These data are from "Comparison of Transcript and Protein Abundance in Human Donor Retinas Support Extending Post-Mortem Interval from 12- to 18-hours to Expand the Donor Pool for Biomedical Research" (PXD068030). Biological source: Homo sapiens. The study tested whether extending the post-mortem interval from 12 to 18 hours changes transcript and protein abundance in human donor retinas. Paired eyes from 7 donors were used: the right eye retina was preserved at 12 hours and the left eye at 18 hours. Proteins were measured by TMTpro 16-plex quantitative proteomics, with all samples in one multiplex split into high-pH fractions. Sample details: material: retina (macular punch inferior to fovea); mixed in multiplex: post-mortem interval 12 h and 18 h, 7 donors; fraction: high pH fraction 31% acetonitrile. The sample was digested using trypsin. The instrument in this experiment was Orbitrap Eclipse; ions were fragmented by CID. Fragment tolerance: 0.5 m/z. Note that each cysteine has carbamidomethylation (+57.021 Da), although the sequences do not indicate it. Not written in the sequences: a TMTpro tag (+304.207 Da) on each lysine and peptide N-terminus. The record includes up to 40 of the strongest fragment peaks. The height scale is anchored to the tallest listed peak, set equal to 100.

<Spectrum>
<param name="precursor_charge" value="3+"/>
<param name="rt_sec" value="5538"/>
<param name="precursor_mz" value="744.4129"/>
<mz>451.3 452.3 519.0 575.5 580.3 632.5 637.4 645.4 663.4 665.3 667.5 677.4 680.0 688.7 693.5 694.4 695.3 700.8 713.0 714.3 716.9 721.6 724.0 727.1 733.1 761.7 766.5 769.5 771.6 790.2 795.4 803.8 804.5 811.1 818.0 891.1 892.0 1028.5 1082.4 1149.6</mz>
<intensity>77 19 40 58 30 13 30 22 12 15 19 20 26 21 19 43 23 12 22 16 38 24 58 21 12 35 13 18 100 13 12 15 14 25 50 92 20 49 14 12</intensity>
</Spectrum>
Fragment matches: 451.3 is y1; 452.3 is y1 iso1; 519.0 is b6++; 575.5 is b7++; 580.3 is y2; 677.4 is y3-NH3; 694.4 is y3; 695.3 is y3 iso1; 713.0 is b9++; 769.5 is b10++; 891.1 is b12++; 1082.4 is y6; 1149.6 is b7
Sequences that fit:
1) IYVENLIDCLNEK [high]
Chemical formula: C87[13C]14H165N19[15N]4O30S | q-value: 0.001 | Protein match: Intron Large complex component GCFC2 (GCFC2, P16383) | Position in protein: 328-340 | Species: Homo sapiens